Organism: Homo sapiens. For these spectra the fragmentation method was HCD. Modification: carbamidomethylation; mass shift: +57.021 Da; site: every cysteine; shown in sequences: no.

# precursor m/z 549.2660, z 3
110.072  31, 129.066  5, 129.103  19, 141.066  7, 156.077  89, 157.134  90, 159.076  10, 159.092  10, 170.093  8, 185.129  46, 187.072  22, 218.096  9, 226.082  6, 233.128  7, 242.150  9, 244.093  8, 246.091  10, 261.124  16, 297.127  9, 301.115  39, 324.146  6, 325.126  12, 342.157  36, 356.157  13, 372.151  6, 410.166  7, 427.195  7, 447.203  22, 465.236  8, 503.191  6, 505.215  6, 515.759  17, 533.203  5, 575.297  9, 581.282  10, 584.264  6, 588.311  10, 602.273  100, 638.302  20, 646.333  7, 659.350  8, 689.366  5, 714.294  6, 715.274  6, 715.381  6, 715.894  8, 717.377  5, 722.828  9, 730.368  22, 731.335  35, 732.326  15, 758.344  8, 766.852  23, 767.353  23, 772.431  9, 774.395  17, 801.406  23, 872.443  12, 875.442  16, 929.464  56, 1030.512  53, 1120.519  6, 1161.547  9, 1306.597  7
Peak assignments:
- y1, 156.077
- y2, 342.157
- y3, 505.215
- y4, 602.273
- y5, 730.368
- y6, 801.406
- y7, 872.443
- y8, 929.464
- y8++, 465.236
- y9, 1030.512
- y9++, 515.759
- y10, 1161.547
- y10++, 581.282
- y11++, 638.302
- y13++, 731.335
- y14++, 766.852
- b2, 185.129
- b3, 242.150
- y2-H2O, 324.146
- y4-H2O, 584.264
- y13-NH3++, 722.828
- y14-NH3++, 758.344
- a2, 157.134
- internal-AG, 129.066
- internal-TG-H2O, 141.066
- internal-TG, 159.076
- internal-GE, 187.072
- internal-NM-CO, 218.096
- internal-EN-H2O, 226.082
- internal-PY-CO, 233.128
- internal-EN, 244.093
- internal-NM, 246.091
- internal-PY, 261.124
- internal-GEN, 301.115
- internal-AGEN, 372.151
- internal-PYW, 447.203
- internal-KPYW, 575.297
- immonium H, 110.072
- immonium W, 159.092
- y14++ isotope, 767.353
Hits:
1. LAGENMTGAAKPYWH - confident, 99%
Elemental formula: C74H108N20O21S
Precursor mass error: +2.6 ppm
Intensity explained: 81%
Protein match: Apoptosis-inducing factor 1, mitochondrial (AIFM1, O95831)
Location: 464-478
Taxon: Homo sapiens
Stretches of unproven order: none